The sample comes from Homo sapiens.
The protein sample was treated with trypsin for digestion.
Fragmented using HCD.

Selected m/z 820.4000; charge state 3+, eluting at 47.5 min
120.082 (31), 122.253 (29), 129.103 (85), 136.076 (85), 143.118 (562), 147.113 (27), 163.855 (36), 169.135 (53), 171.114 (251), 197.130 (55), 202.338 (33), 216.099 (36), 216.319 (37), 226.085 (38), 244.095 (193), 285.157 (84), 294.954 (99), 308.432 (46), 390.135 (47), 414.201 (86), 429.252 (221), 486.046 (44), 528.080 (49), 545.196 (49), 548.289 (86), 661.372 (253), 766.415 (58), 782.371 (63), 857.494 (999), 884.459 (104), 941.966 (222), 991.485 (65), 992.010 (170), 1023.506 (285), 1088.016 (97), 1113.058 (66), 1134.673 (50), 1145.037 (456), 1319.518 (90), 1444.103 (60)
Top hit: AVNEYDETM(+15.99)EKYIPVLMAQAK 90%
Modified residues: oxidation on M9; Molecular formula: C108H171N25O36S2; Theoretical neutral mass: 2458.1760 Da; Mass error: +0.9 ppm; Bonds covered: 9 of 20; Precursor neutral mass: 2458.178 Da; Residues whose order the peaks leave open: A1-V2, E7-I13, P14-V15, M17-A20
Annotation: 147.113 [y_1], 548.289 [y_5], 661.372 [y_6], 857.494 [y_8], 429.252 [y_8++], 884.459 [y_15++], 941.966 [y_16++], 1023.506 [y_17++], 1088.016 [y_18++], 1145.037 [y_19++], 171.114 [b_2], 285.157 [b_3], 414.201 [b_4], 129.103 [y_1-H2O], 143.118 [a_2], 169.135 [internal PV-CO], 197.130 [internal PV], 216.099 [internal NE-CO], 226.085 [internal NE-H2O], 244.095 [internal NE], 136.076 [imm(Y)]